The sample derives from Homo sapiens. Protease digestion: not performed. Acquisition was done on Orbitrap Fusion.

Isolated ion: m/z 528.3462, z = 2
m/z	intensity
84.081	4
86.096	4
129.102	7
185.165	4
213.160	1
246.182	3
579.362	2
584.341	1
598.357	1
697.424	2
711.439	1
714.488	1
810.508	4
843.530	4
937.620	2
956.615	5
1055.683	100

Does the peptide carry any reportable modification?
No, there is none to report.

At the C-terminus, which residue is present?
Valine (V).

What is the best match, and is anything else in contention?
VLEKNLIKV
Assignment confidence: 99%

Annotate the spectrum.
84.081	imm(K-NH3)
86.096	imm(L/I)
185.165	a2
213.160	b2
246.182	y2
584.341	b5
697.424	b6
714.488	y6
810.508	b7
843.530	y7
956.615	y8
1055.683	precursor

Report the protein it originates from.
S100P-binding protein (S100PBP, Q96BU1), residues 138 to 146.

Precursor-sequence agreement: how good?
Referenced to the computed m/z of 528.3448, the error is +2.7 ppm.

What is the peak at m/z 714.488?
m/z 714.488 = y6; the last 6 residues (KNLIKV), charge 1+.

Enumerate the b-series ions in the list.
b2, b5, b6 and b7.